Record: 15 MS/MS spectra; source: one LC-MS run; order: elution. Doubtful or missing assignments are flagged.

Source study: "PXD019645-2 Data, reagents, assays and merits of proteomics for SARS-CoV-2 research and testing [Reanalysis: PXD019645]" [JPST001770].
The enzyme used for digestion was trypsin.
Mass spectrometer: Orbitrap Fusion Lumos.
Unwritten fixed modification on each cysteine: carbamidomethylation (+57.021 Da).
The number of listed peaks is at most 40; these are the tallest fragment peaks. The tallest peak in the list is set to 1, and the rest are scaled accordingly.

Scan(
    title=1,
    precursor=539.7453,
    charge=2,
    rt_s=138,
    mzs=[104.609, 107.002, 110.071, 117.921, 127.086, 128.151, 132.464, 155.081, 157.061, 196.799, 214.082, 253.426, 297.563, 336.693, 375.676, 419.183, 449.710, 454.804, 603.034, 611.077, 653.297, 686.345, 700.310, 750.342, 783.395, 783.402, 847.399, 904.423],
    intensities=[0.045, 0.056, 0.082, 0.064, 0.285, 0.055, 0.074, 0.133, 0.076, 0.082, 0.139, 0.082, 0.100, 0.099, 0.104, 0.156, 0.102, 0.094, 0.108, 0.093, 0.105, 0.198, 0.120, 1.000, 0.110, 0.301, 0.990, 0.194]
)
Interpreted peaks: 653.297 -> y6+, 750.342 -> y7+, 375.676 -> y7++, 847.399 -> y8+, 904.423 -> y9+, 686.345 -> y7-CH4SO+, 783.402 -> y8-CH4SO+, 157.061 -> b2-H2O+, 214.082 -> b3-H2O+, 127.086 -> internal GP-CO, 155.081 -> internal GP
Candidates: {"SSGPPGM[Oxidation]SSQK": "90%"}

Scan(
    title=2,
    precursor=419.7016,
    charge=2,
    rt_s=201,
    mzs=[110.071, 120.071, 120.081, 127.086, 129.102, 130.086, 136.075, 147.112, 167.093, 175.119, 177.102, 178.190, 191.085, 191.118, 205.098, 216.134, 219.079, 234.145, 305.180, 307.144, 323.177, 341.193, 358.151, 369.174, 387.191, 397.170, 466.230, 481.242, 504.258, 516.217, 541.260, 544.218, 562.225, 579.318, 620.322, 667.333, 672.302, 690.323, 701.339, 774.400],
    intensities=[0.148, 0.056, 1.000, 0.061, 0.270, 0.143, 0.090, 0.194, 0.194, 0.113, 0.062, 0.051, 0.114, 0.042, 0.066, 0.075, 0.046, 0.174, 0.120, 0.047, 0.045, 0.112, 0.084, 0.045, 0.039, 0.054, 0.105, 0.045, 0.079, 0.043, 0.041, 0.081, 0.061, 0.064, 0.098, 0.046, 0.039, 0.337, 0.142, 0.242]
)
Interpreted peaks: 147.112 -> y1+, 234.145 -> y2+, 305.180 -> y3+, 620.322 -> y6+, 219.079 -> b2+, 129.102 -> y1-H2O+, 130.086 -> y1-NH3+, 216.134 -> y2-H2O+, 541.260 -> b6-CH4SO+, 191.085 -> a2+
Candidates: {"M[Oxidation]ADSLASK": "98%"}

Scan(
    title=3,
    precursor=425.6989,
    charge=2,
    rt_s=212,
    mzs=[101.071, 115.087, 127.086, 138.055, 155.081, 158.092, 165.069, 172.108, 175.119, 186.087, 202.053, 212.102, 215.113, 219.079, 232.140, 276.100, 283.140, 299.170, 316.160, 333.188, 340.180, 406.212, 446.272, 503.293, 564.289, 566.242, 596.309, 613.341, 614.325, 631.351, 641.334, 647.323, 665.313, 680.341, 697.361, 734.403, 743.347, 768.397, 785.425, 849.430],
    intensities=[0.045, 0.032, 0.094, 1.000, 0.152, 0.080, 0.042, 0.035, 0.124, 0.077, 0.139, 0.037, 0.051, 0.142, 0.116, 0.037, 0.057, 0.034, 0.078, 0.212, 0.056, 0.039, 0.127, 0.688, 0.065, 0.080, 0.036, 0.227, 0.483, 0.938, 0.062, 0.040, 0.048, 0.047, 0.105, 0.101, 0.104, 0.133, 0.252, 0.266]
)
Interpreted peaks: 406.212 -> y3+, 566.242 -> y4+, 665.313 -> y5+, 186.087 -> b2+, 158.092 -> a2+
Candidates: {"ANVCCVK": "90%"}

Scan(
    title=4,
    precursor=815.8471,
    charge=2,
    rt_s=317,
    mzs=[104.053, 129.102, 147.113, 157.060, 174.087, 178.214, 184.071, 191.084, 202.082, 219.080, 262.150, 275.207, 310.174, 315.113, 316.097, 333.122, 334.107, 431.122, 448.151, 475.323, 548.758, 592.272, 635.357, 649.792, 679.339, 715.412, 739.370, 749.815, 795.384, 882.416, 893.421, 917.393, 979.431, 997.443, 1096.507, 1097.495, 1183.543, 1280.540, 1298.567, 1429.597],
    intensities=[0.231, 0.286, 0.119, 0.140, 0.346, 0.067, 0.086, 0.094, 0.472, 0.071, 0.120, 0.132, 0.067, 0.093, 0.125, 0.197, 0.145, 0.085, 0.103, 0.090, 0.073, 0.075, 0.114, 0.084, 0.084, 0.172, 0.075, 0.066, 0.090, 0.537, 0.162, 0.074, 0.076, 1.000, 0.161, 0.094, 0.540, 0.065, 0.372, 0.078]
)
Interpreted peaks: 147.113 -> y1+, 275.207 -> y2+, 475.323 -> y4+, 635.357 -> y5+, 795.384 -> y6+, 882.416 -> y7+, 997.443 -> y8+, 1096.507 -> y9+, 548.758 -> y9++, 1183.543 -> y10+, 592.272 -> y10++, 1298.567 -> y11+, 649.792 -> y11++, 1429.597 -> y12+, 202.082 -> b2+, 333.122 -> b3+, 448.151 -> b4+, 129.102 -> y1-H2O+, 979.431 -> y8-H2O+, 749.815 -> y13-H2O++, 184.071 -> b2-H2O+, 315.113 -> b3-H2O+, 316.097 -> b3-NH3+, 431.122 -> b4-NH3+, 174.087 -> a2+, 191.084 -> internal SM-CO, 219.080 -> internal SM, 334.107 -> internal SMD, 104.053 -> immonium M
Candidates: {"NSMDSVDSCCSLKK": "99%"}

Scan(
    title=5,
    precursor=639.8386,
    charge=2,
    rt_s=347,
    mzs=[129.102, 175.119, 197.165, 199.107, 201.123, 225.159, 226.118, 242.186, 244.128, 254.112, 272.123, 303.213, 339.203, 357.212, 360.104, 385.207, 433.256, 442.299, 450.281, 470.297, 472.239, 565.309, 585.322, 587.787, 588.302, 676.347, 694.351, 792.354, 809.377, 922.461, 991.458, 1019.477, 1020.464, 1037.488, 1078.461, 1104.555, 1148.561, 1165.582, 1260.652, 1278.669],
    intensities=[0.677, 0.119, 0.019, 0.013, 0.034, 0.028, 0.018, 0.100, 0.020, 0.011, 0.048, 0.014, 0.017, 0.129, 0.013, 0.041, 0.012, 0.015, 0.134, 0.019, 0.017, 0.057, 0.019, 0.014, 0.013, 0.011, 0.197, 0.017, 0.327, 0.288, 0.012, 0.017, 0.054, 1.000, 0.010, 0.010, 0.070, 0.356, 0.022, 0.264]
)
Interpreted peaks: 175.119 -> y1+, 303.213 -> y2+, 450.281 -> y3+, 565.309 -> y4+, 694.351 -> y5+, 809.377 -> y6+, 922.461 -> y7+, 1037.488 -> y8+, 1165.582 -> y9+, 242.186 -> b2+, 357.212 -> b3+, 470.297 -> b4+, 585.322 -> b5+, 1104.555 -> b9+, 433.256 -> y3-NH3+, 792.354 -> y6-NH3+, 1019.477 -> y8-H2O+, 1020.464 -> y8-NH3+, 1148.561 -> y9-NH3+, 225.159 -> b2-NH3+, 339.203 -> b3-H2O+, 442.299 -> a4+, 1278.669 -> prec+, 244.128 -> internal KD, 360.104 -> internal DED, 472.239 -> internal KDID
Candidates: {"LKDIDEDFKR": "99%"}

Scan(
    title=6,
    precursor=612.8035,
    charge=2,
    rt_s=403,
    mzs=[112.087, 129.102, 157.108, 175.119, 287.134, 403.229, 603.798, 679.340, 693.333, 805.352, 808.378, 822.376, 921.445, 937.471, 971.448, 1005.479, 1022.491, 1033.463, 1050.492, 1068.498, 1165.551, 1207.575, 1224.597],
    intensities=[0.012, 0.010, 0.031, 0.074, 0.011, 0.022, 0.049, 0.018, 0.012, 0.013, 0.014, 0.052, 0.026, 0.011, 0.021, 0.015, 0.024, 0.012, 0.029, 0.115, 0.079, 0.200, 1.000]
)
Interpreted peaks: 175.119 -> y1+, 403.229 -> y3+, 679.340 -> y5+, 808.378 -> y6+, 971.448 -> y7+, 1068.498 -> y8+, 693.333 -> b5+, 822.376 -> b6+, 921.445 -> b7+, 1050.492 -> b8+, 157.108 -> y1-H2O+, 287.134 -> y2-NH3+, 805.352 -> b6-NH3+, 1033.463 -> b8-NH3+, 1022.491 -> a8+, 603.798 -> prec-H2O++, 1224.597 -> prec+, 112.087 -> immonium R-NH3
Candidates: {"RPYEFEVER": "99%"}

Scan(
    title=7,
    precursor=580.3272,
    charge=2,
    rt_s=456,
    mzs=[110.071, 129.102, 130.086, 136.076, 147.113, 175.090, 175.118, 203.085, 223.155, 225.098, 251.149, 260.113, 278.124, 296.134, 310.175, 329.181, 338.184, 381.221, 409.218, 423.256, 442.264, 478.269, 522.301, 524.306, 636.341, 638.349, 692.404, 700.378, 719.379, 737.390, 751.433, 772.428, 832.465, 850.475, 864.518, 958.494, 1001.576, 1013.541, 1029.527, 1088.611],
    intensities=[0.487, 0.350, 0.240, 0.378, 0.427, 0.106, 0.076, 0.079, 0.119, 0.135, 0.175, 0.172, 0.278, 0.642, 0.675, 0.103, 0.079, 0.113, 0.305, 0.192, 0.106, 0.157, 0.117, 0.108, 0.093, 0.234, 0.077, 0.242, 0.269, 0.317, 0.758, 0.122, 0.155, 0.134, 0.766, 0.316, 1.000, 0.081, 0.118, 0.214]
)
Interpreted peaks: 147.113 -> y1+, 310.175 -> y2+, 423.256 -> y3+, 524.306 -> y4+, 638.349 -> y5+, 751.433 -> y6+, 864.518 -> y7+, 1001.576 -> y8+, 1088.611 -> y9+, 296.134 -> b3+, 409.218 -> b4+, 522.301 -> b5+, 636.341 -> b6+, 737.390 -> b7+, 850.475 -> b8+, 1013.541 -> b9+, 129.102 -> y1-H2O+, 130.086 -> y1-NH3+, 278.124 -> b3-H2O+, 719.379 -> b7-H2O+, 832.465 -> b8-H2O+, 381.221 -> a4+, 223.155 -> internal HL-CO, 225.098 -> internal SH, 251.149 -> internal HL, 329.181 -> internal LNT, 338.184 -> internal SHL, 442.264 -> internal LLNT, 110.071 -> immonium H, 136.076 -> immonium Y
Candidates: {"ASHLLNTLYK": "99%"}

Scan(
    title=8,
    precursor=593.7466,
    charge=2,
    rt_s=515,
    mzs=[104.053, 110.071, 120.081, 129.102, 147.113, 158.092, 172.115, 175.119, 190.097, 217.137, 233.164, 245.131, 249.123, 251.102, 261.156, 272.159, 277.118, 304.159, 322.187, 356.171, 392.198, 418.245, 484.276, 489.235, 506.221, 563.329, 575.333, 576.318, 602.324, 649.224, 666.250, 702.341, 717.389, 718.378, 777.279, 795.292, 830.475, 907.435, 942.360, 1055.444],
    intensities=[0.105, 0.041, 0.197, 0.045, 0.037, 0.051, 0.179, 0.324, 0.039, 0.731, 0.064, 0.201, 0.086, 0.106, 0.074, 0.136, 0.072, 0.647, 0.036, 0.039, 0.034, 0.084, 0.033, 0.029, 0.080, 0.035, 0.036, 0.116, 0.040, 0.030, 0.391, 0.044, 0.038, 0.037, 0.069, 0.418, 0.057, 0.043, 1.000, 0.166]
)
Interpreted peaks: 175.119 -> y1+, 304.159 -> y2+, 506.221 -> y4+, 666.250 -> y5+, 795.292 -> y6+, 942.360 -> y7+, 1055.444 -> y8+, 245.131 -> b2+, 392.198 -> b3+, 158.092 -> y1-NH3+, 649.224 -> y5-NH3+, 777.279 -> y6-H2O+, 217.137 -> a2+, 249.123 -> internal FE-CO, 277.118 -> internal FE, 104.053 -> immonium M, 120.081 -> immonium F
Candidates: {"MLFECSDER": "99%"}

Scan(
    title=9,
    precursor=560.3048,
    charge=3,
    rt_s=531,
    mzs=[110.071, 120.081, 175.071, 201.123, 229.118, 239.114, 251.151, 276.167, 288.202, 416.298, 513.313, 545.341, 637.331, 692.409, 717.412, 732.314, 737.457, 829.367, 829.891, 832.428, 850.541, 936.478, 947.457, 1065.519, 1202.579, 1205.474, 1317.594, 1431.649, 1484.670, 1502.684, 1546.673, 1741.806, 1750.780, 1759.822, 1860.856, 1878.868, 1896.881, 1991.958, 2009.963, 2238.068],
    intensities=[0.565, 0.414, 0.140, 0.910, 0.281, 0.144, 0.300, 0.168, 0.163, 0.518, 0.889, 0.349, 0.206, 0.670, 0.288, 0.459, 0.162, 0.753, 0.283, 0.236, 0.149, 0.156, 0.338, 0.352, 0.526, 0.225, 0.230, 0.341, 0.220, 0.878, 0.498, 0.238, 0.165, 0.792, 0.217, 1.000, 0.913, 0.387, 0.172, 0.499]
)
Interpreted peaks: 276.167 -> y2+, 732.314 -> y6+, 829.367 -> y7+, 737.457 -> b7+, 850.541 -> b8+
Candidates: {"AVVKEPLLPPEDDTR": "90%"}

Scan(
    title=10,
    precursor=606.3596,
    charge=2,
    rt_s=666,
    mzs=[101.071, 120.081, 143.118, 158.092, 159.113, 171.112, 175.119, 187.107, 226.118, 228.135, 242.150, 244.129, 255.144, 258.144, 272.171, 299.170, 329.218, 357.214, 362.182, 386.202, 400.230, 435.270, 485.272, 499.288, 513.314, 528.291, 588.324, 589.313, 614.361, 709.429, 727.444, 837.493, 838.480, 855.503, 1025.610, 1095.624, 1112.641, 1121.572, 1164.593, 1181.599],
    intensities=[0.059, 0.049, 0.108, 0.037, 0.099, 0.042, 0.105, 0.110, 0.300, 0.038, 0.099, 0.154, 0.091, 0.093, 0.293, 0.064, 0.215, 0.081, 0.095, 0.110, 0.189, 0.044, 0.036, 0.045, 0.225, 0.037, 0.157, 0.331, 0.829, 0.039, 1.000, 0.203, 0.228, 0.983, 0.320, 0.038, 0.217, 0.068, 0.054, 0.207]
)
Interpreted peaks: 175.119 -> y1+, 272.171 -> y2+, 400.230 -> y3+, 513.314 -> y4+, 614.361 -> y5+, 727.444 -> y6+, 855.503 -> y7+, 1025.610 -> y9+, 1112.641 -> y10+, 187.107 -> b2+, 244.129 -> b3+, 357.214 -> b4+, 485.272 -> b5+, 158.092 -> y1-NH3+, 255.144 -> y2-NH3+, 299.170 -> y5-NH3++, 709.429 -> y6-H2O+, 837.493 -> y7-H2O+, 838.480 -> y7-NH3+, 1095.624 -> y10-NH3+, 226.118 -> b3-H2O+, 159.113 -> a2+, 329.218 -> a4+, 143.118 -> internal GL-CO, 171.112 -> internal GL, 242.150 -> internal LQ, 258.144 -> internal SGL, 386.202 -> internal SGLQ, 101.071 -> immonium Q
Candidates: {"VSGLQLTLQPR": "99%"}

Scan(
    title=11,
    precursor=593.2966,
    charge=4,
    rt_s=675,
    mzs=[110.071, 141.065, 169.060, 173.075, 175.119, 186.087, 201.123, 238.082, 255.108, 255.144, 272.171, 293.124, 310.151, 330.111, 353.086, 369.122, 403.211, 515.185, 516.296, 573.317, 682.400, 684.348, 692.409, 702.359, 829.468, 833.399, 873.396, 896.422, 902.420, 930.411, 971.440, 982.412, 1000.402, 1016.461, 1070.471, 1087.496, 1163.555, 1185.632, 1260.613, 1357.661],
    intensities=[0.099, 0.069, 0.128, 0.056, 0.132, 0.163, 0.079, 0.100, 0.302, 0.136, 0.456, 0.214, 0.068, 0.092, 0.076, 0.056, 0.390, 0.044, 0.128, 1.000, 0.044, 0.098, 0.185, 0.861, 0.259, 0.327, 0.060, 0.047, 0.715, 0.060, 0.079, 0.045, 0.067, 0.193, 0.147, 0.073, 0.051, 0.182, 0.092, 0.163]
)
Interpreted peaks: 175.119 -> y1+, 682.400 -> y6+, 1163.555 -> y10+, 1260.613 -> y11+, 1357.661 -> y12+, 873.396 -> b16++, 896.422 -> b8-H2O+, 201.123 -> a2+, 110.071 -> immonium H
Candidates: {"LDANHISYVPPSCFSGLHSLR": "90%"}

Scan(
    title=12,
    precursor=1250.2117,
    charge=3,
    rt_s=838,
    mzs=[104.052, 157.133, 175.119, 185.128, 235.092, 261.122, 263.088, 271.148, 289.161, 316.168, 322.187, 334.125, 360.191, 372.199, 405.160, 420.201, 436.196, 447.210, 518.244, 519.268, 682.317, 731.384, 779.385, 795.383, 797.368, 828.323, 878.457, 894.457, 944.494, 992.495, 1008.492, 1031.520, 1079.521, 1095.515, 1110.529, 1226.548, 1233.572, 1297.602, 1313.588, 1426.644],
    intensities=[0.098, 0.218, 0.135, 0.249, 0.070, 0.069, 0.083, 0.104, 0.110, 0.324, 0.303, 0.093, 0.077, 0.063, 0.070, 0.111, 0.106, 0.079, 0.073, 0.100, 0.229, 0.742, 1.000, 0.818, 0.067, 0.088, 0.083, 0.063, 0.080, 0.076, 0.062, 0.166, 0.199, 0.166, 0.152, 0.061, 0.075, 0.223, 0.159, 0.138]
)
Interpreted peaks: 175.119 -> y1+, 289.161 -> y2+, 420.201 -> y3+, 519.268 -> y4+, 779.385 -> y6+, 878.457 -> y7+, 992.495 -> y8+, 1079.521 -> y9+, 1297.602 -> y11+, 1426.644 -> y12+, 1226.548 -> y22++, 185.128 -> b2+, 316.168 -> b3+, 447.210 -> b4+, 518.244 -> b5+, 271.148 -> y2-H2O+, 157.133 -> a2+, 235.092 -> internal MM-CO, 261.122 -> internal PY, 263.088 -> internal MM, 334.125 -> internal MMA, 360.191 -> internal VPY, 104.052 -> immonium M
Candidates: {"AIMMASQSLM[Oxidation]CGHQDVMVAGGMESMSNVPYVMNR": "70%", "AIMMASQSLMCGHQDVM[Oxidation]VAGGMESMSNVPYVMNR": "10%", "AIMMASQSLMCGHQDVMVAGGM[Oxidation]ESMSNVPYVMNR": "5%"}

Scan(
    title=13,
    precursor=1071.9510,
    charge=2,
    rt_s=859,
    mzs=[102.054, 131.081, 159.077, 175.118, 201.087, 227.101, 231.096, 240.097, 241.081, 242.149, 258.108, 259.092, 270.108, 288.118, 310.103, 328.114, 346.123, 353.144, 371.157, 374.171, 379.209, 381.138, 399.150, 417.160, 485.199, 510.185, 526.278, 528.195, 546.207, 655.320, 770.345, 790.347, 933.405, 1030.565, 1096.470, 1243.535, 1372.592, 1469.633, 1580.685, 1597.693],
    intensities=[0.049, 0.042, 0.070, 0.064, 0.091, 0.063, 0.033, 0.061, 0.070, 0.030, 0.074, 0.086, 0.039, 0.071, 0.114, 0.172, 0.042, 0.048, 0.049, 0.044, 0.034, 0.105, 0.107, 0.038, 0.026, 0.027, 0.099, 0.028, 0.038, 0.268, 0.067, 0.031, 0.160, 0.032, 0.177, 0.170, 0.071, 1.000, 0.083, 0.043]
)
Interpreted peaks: 175.118 -> y1+, 379.209 -> y3+, 526.278 -> y4+, 655.320 -> y5+, 770.345 -> y6+, 933.405 -> y7+, 1096.470 -> y8+, 1243.535 -> y9+, 1372.592 -> y10+, 1469.633 -> y11+, 1597.693 -> y12+, 259.092 -> b2+, 346.123 -> b3+, 417.160 -> b4+, 546.207 -> b5+, 790.347 -> y12-H2O++, 241.081 -> b2-H2O+, 328.114 -> b3-H2O+, 399.150 -> b4-H2O+, 528.195 -> b5-H2O+, 102.054 -> a1+, 231.096 -> a2+, 131.081 -> internal SA-CO, 159.077 -> internal SA, 201.087 -> internal AE, 227.101 -> internal PE, 240.097 -> internal EQ-H2O, 258.108 -> internal EQ, 270.108 -> internal ESA-H2O, 288.118 -> internal ESA, 374.171 -> internal PEF
Candidates: {"EESAEQPEFYYDEFGFR": "99%"}

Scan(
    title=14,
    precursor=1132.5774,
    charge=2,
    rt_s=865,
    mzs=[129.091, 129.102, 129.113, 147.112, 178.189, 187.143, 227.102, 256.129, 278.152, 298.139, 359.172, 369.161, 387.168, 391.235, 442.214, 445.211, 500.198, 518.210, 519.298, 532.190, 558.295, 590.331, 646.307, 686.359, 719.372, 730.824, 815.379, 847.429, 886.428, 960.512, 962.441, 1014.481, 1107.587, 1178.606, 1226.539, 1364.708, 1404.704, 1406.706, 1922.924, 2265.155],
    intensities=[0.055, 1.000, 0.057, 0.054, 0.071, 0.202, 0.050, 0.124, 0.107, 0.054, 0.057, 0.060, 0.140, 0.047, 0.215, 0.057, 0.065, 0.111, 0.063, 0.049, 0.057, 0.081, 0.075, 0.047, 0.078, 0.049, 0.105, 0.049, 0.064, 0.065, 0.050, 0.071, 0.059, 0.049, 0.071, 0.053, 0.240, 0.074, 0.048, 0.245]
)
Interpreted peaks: 147.112 -> y1+, 278.152 -> y2+, 391.235 -> y3+, 519.298 -> y4+, 590.331 -> y5+, 719.372 -> y6+, 847.429 -> y7+, 960.512 -> y8+, 1107.587 -> y9+, 1178.606 -> y10+, 1404.704 -> y12+, 129.102 -> y1-H2O+, 187.143 -> a2+, 256.129 -> internal PGT, 298.139 -> internal PEA, 387.168 -> internal PGTM, 518.210 -> internal PGTMM
Candidates: {"TLKPGTMMPEAFLQEAQIMK": "99%"}

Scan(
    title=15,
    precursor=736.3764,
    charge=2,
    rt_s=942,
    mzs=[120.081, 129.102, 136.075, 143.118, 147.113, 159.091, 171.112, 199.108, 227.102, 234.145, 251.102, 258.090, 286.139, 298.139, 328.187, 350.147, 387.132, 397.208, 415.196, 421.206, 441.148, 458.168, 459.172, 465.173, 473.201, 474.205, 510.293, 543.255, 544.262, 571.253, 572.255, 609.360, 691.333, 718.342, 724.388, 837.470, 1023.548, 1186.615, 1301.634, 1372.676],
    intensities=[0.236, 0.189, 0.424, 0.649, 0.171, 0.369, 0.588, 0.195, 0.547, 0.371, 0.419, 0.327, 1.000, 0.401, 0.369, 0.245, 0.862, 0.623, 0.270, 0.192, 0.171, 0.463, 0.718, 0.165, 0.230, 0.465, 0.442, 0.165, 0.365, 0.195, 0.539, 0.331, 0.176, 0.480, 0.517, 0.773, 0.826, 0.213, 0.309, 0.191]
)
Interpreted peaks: 147.113 -> y1+, 234.145 -> y2+, 397.208 -> y3+, 510.293 -> y4+, 609.360 -> y5+, 724.388 -> y6+, 837.470 -> y7+, 1023.548 -> y8+, 1186.615 -> y9+, 1301.634 -> y10+, 1372.676 -> y11+, 171.112 -> b2+, 286.139 -> b3+, 129.102 -> y1-H2O+, 143.118 -> a2+, 251.102 -> internal YS, 328.187 -> internal LDV, 350.147 -> internal YW, 415.196 -> internal WLD, 465.173 -> internal DYW, 136.075 -> immonium Y, 159.091 -> immonium W
Candidates: {"VADYWLDVLYSK": "99%"}